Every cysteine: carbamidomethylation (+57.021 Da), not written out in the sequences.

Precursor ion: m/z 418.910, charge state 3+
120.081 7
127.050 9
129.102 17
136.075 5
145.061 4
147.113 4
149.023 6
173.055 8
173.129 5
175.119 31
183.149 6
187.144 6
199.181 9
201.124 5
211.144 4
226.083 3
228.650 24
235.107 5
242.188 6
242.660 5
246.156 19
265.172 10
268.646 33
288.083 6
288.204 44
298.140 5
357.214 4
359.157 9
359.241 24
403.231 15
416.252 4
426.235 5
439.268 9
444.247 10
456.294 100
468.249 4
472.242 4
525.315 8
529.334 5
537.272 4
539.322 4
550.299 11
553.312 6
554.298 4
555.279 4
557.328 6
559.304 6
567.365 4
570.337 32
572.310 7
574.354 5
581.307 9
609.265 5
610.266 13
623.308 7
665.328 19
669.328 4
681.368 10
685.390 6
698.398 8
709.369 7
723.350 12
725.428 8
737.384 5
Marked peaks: int(SI-CO) (173.129) | y1 (175.119) | int(PL-CO) (183.149) | int(SI) (201.124) | int(PL) (211.144) | y4²⁺ (228.650) | b2 (242.188) | y2 (246.156) | b3 (357.214) | y3 (359.241) | a4 (416.252) | b4-H2O (426.235) | y4-NH3 (439.268) | b4 (444.247) | y4 (456.294) | a5 (529.334) | b5-H2O (539.322) | y5-NH3 (553.312) | b5 (557.328) | y5 (570.337) | y6-NH3 (681.368) | b6 (685.390) | y6 (698.398)
Putative IDs:
1. IKDSIQNPLAR [0.99]
PTMs: none; Monoisotopic mass: 1253.7092 Da; Matched intensity: 48%; Bonds covered: 9 of 10; From protein: Thioredoxin domain-containing protein (txdc-12.1, Q9NA78); Protein positions: 21-31; Protein's organism: Caenorhabditis elegans; Observed mass: 1253.708 Da
Likely also present: GDDFDIR, 2+, precursor 419.19. Ions: b2 (173.055) | b3 (288.083) | y2 (288.204) | y3 (403.231) | y4 (550.299) | y5 (665.328)

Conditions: This one is from Caenorhabditis elegans. Proteolytic enzyme: trypsin. Acquisition details: instrument Orbitrap Fusion Lumos, fragmentation HCD.